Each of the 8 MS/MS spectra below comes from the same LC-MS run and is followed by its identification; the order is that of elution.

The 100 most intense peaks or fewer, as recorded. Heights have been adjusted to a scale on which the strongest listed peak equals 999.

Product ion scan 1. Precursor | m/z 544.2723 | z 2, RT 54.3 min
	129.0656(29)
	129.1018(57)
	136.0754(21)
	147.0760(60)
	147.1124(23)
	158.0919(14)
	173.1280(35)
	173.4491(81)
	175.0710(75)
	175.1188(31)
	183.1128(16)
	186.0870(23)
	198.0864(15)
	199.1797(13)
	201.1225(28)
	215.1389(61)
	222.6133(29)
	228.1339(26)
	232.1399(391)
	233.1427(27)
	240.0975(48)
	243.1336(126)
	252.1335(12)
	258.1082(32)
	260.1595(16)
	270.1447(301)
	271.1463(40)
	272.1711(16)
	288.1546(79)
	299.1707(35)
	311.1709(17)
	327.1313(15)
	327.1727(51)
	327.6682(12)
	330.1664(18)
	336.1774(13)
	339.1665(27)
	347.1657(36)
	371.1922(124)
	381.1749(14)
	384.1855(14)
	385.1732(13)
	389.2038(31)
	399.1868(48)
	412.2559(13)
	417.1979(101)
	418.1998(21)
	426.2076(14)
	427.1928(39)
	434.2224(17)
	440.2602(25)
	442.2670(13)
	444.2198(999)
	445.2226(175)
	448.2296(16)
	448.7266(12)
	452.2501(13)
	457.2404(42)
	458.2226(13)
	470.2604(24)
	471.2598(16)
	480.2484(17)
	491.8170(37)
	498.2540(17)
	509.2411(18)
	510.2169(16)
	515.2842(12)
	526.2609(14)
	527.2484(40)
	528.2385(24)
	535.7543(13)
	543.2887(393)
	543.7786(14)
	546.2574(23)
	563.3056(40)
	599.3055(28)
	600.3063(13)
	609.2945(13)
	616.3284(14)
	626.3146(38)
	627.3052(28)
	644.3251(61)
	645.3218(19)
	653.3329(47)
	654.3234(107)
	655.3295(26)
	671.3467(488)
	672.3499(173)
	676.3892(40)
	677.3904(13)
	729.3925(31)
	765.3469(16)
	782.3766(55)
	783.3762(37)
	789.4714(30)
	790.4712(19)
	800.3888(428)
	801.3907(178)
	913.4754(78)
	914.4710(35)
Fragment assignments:
175.12: y1 +R
232.14: y2 +G
347.17: y3 +D
444.22: y4 +P
671.35: y6 +QV
336.18: y6(2+)
800.39: y7 +E
913.48: y8 +L
457.24: y8(2+)
175.07: b2 +SS
288.15: b3 +L
417.20: b4 +E
644.33: b6 +QV
158.09: y1-NH3
426.21: y4-H2O
427.19: y4-NH3
526.26: y5-NH3
653.33: y6-H2O
654.32: y6-NH3
327.17: y6-H2O(2+)
782.38: y7-H2O
270.14: b3-H2O
399.19: b4-H2O
527.25: b5-H2O
626.31: b6-H2O
147.08: a2
260.16: a3
389.20: a4
616.33: a6
535.75: p-NH3(2+)
173.13: SL-CO internal
183.11: SL-H2O internal
201.12: SL internal
215.14: LE-CO internal
228.13: QV internal
240.10: EQ-H2O internal
243.13: LE internal
258.11: EQ internal
330.17: SLE internal
371.19: LEQ internal
458.22: SLEQ internal
470.26: LEQV internal
233.14: y2+i
271.15: b3-H2O+i
418.20: b4+i
445.22: y4+i
471.26: LEQV internal+i
655.33: y6-NH3+i
672.35: y6+i
783.38: y7-H2O+i
801.39: y7+i
914.47: y8+i
Candidate peptides:
#1 SSLEQVPDGR, probability 0.99
Modified residues: none
Calculated monoisotopic mass: 1086.5306 Da
Intensity explained: 78%
Backbone bonds with an ion: 7 of 9
Order taken from the database: Q5-V6

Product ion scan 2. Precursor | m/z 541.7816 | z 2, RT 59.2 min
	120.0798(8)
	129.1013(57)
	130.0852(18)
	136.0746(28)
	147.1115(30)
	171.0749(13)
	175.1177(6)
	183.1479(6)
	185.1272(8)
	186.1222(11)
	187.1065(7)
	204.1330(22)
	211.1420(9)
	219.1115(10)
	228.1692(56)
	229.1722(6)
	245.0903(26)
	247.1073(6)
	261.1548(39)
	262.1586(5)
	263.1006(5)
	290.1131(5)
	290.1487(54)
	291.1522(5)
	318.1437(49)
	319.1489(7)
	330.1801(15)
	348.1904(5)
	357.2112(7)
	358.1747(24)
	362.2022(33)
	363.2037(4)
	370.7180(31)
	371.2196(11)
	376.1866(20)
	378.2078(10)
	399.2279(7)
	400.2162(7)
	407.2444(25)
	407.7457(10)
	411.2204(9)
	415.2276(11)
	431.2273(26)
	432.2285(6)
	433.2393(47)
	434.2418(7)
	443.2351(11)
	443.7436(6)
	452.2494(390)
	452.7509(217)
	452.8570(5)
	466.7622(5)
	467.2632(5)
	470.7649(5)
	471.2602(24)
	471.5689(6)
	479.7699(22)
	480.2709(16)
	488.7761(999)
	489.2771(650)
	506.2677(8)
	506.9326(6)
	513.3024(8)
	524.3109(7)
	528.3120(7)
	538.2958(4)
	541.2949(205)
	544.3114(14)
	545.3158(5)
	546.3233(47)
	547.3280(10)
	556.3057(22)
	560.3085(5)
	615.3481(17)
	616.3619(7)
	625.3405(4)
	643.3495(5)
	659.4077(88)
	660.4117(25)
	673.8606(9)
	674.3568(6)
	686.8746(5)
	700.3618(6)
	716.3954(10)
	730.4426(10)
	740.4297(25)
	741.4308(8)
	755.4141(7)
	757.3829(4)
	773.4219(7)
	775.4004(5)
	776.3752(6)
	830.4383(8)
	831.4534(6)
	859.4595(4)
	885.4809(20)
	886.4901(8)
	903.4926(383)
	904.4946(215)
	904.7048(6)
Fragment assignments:
147.11: y1 +K
204.13: y2 +G
261.15: y3 +G
362.20: y4 +T
433.24: y5 +A
546.32: y6 +I
659.41: y7 +I
730.44: y8 +A
129.10: y1-H2O
130.09: y1-NH3
186.12: y2-H2O
187.11: y2-NH3
415.23: y5-H2O
528.31: y6-H2O
357.21: y8-NH3(2+)
136.07: immonium Y
262.16: y3+i
363.20: y4+i
434.24: y5+i
547.33: y6+i
660.41: y7+i
Candidate peptides:
#1 [Acetyl]-M[Oxidation]YAIIATGGK, probability 0.90
Modified residues: acetylation on the N-terminus and oxidation on M1
Calculated monoisotopic mass: 1081.5478 Da
Intensity explained: 12%
Backbone bonds with an ion: 8 of 9
Order taken from the database: M1-Y2

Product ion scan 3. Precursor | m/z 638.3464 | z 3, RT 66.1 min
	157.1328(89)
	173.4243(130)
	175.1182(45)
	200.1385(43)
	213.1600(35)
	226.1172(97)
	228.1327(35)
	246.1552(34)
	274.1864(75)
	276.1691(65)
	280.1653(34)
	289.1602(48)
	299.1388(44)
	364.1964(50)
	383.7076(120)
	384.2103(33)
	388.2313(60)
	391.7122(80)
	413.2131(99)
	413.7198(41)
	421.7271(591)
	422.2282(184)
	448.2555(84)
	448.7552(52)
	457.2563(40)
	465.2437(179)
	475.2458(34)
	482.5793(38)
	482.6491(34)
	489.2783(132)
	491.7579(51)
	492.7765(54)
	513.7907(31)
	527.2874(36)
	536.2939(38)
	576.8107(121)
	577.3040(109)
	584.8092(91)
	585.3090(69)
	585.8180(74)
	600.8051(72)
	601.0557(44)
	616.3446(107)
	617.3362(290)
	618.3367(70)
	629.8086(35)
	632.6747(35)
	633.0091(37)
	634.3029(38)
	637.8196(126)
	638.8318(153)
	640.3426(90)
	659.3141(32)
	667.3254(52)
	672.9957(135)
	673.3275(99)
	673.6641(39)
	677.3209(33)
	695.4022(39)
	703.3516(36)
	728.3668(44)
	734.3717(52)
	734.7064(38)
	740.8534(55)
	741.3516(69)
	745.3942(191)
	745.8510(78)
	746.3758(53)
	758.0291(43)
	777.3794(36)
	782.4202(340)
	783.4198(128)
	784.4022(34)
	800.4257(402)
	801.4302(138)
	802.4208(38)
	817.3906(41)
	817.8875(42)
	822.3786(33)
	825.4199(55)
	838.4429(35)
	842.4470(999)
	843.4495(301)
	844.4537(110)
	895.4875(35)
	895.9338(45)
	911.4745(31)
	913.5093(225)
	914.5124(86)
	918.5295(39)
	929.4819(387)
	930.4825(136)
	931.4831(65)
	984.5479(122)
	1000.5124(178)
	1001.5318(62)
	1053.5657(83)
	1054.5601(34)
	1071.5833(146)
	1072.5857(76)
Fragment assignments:
175.12: y1 +R
289.16: y2 +N
388.23: y3 +V
489.28: y4 +T
617.34: y5 +Q
745.39: y6 +Q
842.45: y7 +P
421.73: y7(2+)
929.48: y8 +S
465.24: y8(2+)
1000.51: y9 +A
616.34: b6
800.43: b8 +PS
913.51: b9 +I
457.26: b9(2+)
984.55: b10 +A
492.78: b10(2+)
1071.58: b11 +S
536.29: b11(2+)
728.37: y6-NH3
364.20: y6-H2O(2+)
825.42: y7-NH3
413.21: y7-NH3(2+)
911.47: y8-H2O
491.76: y9-H2O(2+)
782.42: b8-H2O
391.71: b8-H2O(2+)
448.26: b9-H2O(2+)
1053.57: b11-H2O
527.29: b11-H2O(2+)
640.34: b13-NH3(2+)
632.67: p-NH3(3+)
226.12: PQ internal
276.17: FK internal
422.23: y7(2+)+i
448.76: b9-H2O(2+)+i
618.34: y5+i
633.01: p-NH3(3+)+i
783.42: b8-H2O+i
801.43: b8+i
843.45: y7+i
844.45: y7+2i
914.51: b9+i
930.48: y8+i
931.48: y8+2i
1054.56: b11-H2O+i
1072.59: b11+i
Candidate peptides:
#1 AAFKPTPSIASPQQTVNR, probability 0.99
Modified residues: none
Calculated monoisotopic mass: 1912.0167 Da
Intensity explained: 69%
Backbone bonds with an ion: 11 of 17
Order taken from the database: A1-T6, P7-S8

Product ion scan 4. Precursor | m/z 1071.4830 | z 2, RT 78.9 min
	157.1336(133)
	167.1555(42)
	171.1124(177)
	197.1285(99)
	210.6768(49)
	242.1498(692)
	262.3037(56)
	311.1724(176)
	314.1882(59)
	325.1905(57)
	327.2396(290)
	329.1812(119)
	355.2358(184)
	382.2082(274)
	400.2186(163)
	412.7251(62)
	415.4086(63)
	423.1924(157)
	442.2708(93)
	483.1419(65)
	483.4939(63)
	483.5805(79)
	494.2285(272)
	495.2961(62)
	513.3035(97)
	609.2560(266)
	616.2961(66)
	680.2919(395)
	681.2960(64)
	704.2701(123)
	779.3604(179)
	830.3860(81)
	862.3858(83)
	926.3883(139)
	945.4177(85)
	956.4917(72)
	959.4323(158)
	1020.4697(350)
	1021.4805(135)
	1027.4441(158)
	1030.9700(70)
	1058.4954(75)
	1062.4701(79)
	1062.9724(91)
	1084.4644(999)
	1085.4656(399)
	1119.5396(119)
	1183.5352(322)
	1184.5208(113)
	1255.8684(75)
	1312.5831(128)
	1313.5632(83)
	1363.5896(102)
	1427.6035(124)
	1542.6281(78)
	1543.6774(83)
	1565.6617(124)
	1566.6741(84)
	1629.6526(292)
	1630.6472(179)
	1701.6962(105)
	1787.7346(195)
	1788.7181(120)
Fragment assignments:
423.19: y3 +M[Oxidation]EK
494.23: y4 +A
609.26: y5 +D
680.29: y6 +A
779.36: y7 +V
926.39: y8 +M[Oxidation]
1027.44: y9 +T
1084.46: y10 +G
1183.54: y11 +V
1312.58: y12 +E
1427.60: y13 +D
1542.63: y14 +D
1629.65: y15 +S
1787.73: y17 +SA
171.11: b2 +VA
242.15: b3 +A
355.24: b4 +I
442.27: b5 +S
513.30: b6 +A
830.39: b9 +SDD
959.43: b10 +E
1058.50: b11 +V
616.30: y6-CH4SO
1020.47: y10-CH4SO
1119.54: y11-CH4SO
1565.66: y15-CH4SO
495.30: b6-H2O
327.24: a4
1062.47: p-H2O(2+)
681.30: y6+i
1021.48: y10-CH4SO+i
1062.97: p-H2O(2+)+i
1085.47: y10+i
1566.67: y15-CH4SO+i
1630.65: y15+i
Candidate peptides:
#1 VAAISASDDEVGTM[Oxidation]VADAM[Oxidation]EK, probability 0.99
Modified residues: oxidation on M14 and oxidation on M19
Calculated monoisotopic mass: 2140.9504 Da
Intensity explained: 73%
Backbone bonds with an ion: 17 of 20
Order taken from the database: V1-A2, M19-K21

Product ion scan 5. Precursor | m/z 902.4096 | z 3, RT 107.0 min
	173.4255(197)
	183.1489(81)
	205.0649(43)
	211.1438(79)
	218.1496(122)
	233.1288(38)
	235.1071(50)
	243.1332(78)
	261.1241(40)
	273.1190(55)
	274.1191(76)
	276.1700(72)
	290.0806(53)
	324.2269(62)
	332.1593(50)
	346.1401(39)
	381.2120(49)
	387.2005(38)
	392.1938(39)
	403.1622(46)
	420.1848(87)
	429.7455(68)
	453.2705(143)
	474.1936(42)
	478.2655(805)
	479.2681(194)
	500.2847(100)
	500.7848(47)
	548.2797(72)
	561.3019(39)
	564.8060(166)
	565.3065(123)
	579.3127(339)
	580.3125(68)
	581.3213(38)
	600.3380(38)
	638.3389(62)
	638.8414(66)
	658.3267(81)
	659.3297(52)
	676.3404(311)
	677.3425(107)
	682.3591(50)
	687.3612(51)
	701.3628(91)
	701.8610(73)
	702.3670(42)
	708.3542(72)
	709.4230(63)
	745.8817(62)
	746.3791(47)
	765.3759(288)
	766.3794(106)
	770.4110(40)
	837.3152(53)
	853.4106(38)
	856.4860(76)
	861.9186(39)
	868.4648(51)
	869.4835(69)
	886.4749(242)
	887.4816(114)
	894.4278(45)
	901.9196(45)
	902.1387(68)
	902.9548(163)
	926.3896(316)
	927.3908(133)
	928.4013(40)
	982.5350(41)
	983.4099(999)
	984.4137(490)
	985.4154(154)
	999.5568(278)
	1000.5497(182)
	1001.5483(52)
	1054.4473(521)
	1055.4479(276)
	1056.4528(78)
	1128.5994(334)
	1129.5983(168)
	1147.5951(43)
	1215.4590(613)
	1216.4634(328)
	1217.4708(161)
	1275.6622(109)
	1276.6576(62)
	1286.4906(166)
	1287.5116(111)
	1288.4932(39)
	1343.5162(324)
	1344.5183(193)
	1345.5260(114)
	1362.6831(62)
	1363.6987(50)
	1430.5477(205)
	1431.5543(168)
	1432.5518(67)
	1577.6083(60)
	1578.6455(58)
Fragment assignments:
218.15: y2 +AK
381.21: y3 +Y
478.27: y4 +P
579.31: y5 +T
708.35: y6 +E
765.38: y7 +G
926.39: y8 +C[+58.0055]
983.41: y9 +G
1054.45: y10 +A
1215.46: y11 +C[+58.0055]
1286.49: y12 +A
1343.52: y13 +G
1430.55: y14 +S
1577.61: y15 +F
273.12: b3 +GSQ
420.18: b4 +F
548.28: b5 +K
676.34: b6 +Q
387.20: b7(2+) +P
886.47: b8 +L
999.56: b9 +L
500.28: b9(2+)
1128.60: b10 +E
564.81: b10(2+)
1275.66: b11 +F
638.34: b11(2+)
1362.68: b12 +S
745.88: b14(2+) +GA
861.92: b16(2+) +C[+58.0055]A
561.30: y5-H2O
403.16: b4-NH3
658.33: b6-H2O
868.46: b8-H2O
982.54: b9-NH3
701.36: b13-H2O(2+)
392.19: a4
183.15: PL-CO internal
211.14: PL internal
233.13: PY-CO internal
235.11: FS internal
243.13: LE internal
261.12: PY internal
276.17: FK internal
290.08: GAC[+58.0055] internal
324.23: PLL internal
332.16: PYA internal
453.27: PLLE internal
600.34: PLLEF internal
479.27: y4+i
500.78: b9(2+)+i
565.31: b10(2+)+i
580.31: y5+i
581.32: y5+2i
638.84: b11(2+)+i
659.33: b6-H2O+i
677.34: b6+i
701.86: b13-H2O(2+)+i
702.37: b13-H2O(2+)+2i
746.38: b14(2+)+i
766.38: y7+i
887.48: b8+i
927.39: y8+i
928.40: y8+2i
984.41: y9+i
985.42: y9+2i
1055.45: y10+i
1056.45: y10+2i
1129.60: b10+i
1216.46: y11+i
1217.47: y11+2i
1276.66: b11+i
1344.52: y13+i
1345.53: y13+2i
1431.55: y14+i
1432.55: y14+2i
Candidate peptides:
#1 GSQFKQPLLEFSGAC[+58.0055]AGC[+58.0055]GETPYAK, probability 0.90

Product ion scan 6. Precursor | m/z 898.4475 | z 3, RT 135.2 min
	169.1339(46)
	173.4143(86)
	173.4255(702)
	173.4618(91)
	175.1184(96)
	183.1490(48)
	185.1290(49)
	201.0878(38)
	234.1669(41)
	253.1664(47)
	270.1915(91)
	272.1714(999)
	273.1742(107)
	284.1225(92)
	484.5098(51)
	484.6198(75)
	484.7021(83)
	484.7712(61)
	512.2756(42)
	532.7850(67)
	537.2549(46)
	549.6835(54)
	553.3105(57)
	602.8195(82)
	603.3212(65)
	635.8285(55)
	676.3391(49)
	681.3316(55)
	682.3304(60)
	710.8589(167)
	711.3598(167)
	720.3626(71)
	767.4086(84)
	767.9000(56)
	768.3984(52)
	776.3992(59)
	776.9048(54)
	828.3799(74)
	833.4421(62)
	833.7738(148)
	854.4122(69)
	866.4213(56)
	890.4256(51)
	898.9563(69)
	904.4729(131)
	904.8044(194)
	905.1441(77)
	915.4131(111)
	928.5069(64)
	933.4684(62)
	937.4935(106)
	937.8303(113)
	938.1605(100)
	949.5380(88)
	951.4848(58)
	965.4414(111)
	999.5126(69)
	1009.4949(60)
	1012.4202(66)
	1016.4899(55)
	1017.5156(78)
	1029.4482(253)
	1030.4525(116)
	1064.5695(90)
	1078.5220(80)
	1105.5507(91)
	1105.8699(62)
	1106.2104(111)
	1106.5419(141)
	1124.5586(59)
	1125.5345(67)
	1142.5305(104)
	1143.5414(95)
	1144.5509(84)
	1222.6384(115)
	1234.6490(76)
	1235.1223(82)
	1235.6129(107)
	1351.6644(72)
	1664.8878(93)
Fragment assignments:
175.12: y1 +R
272.17: y2 +P
681.33: y5 +FFD
828.38: y6 +M[Oxidation]
915.41: y7 +S
1029.45: y8 +N
1142.53: y9 +L
270.19: b2 +IR
553.31: b5 +PGE
949.54: b9
1064.57: b10 +D
532.79: b10(2+)
1222.64: b12 +SA
1351.66: b13 +E
676.34: b13(2+)
776.40: b15(2+) +SL
1664.89: b16 +L
933.47: b18(2+) +NS
965.44: y8-CH4SO
1012.42: y8-NH3
1078.52: y9-CH4SO
253.17: b2-NH3
833.44: b8-NH3
602.82: b12-H2O(2+)
710.86: b14-H2O(2+)
767.41: b15-H2O(2+)
767.90: b15-NH3(2+)
201.09: AE internal
284.12: PGE internal
273.17: y2+i
603.32: b12-H2O(2+)+i
711.36: b14-H2O(2+)+i
768.40: b15-NH3(2+)+i
776.90: b15(2+)+i
1030.45: y8+i
1143.54: y9+i
1144.55: y9+2i
Candidate peptides:
#1 IRPGEPLSVDSAESLLNSM[Oxidation]FFDPR, probability 0.99
Modified residues: oxidation on M19
Calculated monoisotopic mass: 2692.3167 Da
Intensity explained: 51%
Backbone bonds with an ion: 13 of 23
Order taken from the database: I1-R2, P3-E5, P6-V9, S11-A12, S14-L15, F20-D22

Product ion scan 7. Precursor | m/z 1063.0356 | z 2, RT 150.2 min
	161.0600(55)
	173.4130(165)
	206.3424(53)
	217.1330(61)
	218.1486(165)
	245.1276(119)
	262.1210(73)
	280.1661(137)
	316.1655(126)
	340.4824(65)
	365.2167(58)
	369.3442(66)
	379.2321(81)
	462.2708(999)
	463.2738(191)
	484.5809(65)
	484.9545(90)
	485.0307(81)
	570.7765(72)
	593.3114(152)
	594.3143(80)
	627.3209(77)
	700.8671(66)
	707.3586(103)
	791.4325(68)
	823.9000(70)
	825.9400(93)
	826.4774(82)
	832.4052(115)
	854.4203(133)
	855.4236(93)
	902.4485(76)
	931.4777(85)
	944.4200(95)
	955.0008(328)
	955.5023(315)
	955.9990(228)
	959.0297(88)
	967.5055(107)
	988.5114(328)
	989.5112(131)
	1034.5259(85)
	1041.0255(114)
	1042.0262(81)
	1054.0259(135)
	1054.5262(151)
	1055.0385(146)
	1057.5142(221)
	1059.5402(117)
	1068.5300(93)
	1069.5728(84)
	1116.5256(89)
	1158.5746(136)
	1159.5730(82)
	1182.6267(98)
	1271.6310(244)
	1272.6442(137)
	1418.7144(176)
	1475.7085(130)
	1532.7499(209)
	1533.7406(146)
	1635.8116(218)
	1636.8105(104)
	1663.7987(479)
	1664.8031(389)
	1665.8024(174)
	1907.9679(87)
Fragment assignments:
218.15: y2 +AK
365.22: y3 +F
462.27: y4 +P
593.31: y5 +M
707.36: y6 +N
854.42: y7 +F
967.51: y8 +L
825.94: y14(2+)
955.00: y16(2+) +EE
944.42: b8
1057.51: b9 +L
1158.57: b10 +T
1271.63: b11 +L
1418.71: b12 +F
1532.75: b13 +N
1663.80: b14 +M
832.41: b14(2+)
570.78: b10-H2O(2+)
627.32: b11-H2O(2+)
700.87: b12-H2O(2+)
823.90: b14-NH3(2+)
1635.81: a14
1054.03: p-H2O(2+)
217.13: PF-CO internal
245.13: PF internal
316.17: PFA internal
463.27: y4+i
594.31: y5+i
855.42: y7+i
955.50: y16(2+)+i
956.00: y16(2+)+2i
1054.53: p-H2O(2+)+i
1159.57: b10+i
1272.64: b11+i
1533.74: b13+i
1636.81: a14+i
1664.80: b14+i
1665.80: b14+2i
Candidate peptides:
#1 TDEEARELLTLFNMPFAK, probability 0.99
Modified residues: none
Calculated monoisotopic mass: 2124.0561 Da
Intensity explained: 70%
Backbone bonds with an ion: 11 of 17
Order taken from the database: T1-D2, A5-L8, A17-K18

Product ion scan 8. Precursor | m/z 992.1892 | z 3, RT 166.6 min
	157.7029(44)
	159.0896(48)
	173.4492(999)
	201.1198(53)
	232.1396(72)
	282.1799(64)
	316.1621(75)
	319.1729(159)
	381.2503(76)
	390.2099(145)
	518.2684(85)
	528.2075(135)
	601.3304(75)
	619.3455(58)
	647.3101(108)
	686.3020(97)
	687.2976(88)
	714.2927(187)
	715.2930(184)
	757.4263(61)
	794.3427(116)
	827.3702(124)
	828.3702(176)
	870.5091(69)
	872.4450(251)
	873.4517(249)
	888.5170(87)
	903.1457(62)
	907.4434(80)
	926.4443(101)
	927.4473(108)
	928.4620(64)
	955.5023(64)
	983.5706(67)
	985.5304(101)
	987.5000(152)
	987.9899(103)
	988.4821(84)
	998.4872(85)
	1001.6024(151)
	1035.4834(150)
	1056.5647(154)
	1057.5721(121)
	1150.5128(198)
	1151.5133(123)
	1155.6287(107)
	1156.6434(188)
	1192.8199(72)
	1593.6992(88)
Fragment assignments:
232.14: y2 +GR
319.17: y3 +S
390.21: y4 +A
518.27: y6 +GA
647.31: y7 +E
794.34: y8 +M[Oxidation]
1035.48: y10 +QL
1150.51: y11 +D
1593.70: y16
619.35: b6
888.52: b9 +VGL
1001.60: b10 +L
316.16: b3-H2O
601.33: b6-H2O
757.43: b8-H2O
870.51: b9-H2O
282.18: PIA internal
381.25: GLLP internal
1151.51: y11+i
Candidate peptides:
#1 FSVLTAVGLLPIAVSGADIDQLM[Oxidation]EGAASGR, probability 0.90
Modified residues: oxidation on M23
Calculated monoisotopic mass: 2973.5481 Da
Intensity explained: 31%
Backbone bonds with an ion: 12 of 29
Order taken from the database: F1-A6, V7-L9, P11-V14, S15-I19, Q21-L22, G25-A26, G29-R30

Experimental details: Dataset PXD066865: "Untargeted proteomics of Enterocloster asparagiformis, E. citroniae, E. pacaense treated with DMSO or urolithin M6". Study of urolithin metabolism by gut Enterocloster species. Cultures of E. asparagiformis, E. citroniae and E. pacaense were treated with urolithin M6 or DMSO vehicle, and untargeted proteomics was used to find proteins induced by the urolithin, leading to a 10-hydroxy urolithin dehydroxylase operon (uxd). Sample details: material: cell lysate; treatment: vehicle (DMSO); time: 4 h. The digestion used trypsin. Instrument of acquisition: Orbitrap Fusion.